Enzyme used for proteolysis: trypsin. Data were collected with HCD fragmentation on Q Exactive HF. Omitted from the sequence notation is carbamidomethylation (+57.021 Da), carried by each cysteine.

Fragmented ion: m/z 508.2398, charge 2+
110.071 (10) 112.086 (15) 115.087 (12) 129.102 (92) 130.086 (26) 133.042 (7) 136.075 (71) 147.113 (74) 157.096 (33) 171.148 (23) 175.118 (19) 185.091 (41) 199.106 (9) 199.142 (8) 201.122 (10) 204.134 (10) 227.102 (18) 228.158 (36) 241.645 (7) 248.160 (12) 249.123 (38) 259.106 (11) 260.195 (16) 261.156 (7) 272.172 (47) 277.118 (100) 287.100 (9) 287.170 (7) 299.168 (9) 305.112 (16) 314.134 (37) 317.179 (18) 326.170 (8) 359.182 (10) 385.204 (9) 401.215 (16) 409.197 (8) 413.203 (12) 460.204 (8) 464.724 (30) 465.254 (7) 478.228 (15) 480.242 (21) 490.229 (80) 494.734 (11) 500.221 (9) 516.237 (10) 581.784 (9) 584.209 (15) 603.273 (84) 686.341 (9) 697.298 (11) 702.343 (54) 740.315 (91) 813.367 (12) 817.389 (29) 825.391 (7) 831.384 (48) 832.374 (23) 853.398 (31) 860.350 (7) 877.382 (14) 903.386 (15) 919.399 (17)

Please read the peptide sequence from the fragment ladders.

The uncharged mass of the precursor at m/z 508.2398 (2+) is 1014.465 Da.

y series, read from the C-terminus, starting from water plus a proton (19.018):
y1 175.118: +156.100 = R
y2 272.172: +97.054 = P
y3 401.215: +129.043 = E
y4 516.237: +115.022 = D
y5 603.273: +87.036 = S
y6 702.343: +99.070 = V
y7 831.384: +129.041 = E
Intact peptide (MH+) less the final y ion: 184.09 = a mass that would fit P + S

Reading the b ions from the N-terminus, with a proton (1.007) as the start:
b2 185.091: +184.084 = a mass that would fit P + S
b3 314.134: +129.043 = E
b4 413.203: +99.069 = V

From these steps alone: [184.084]EVSDEPR.

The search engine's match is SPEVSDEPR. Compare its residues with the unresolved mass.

The gap of 184.084 is SP, calculated 184.085.
Total: 1014.462 Da calculated, 1014.465 Da from the precursor.

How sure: 0.99
Ion assignments:
  175.118 y(1)
  272.172 y(2)
  401.215 y(3)
  516.237 y(4)
  603.273 y(5)
  702.343 y(6)
  831.384 y(7)
  464.724 y(8)²⁺
  185.091 b(2)
  314.134 b(3)
  413.203 b(4)
  813.367 y(7)-H2O
  157.096 a(2)
  326.170 internal PEV
  112.086 immonium R-NH3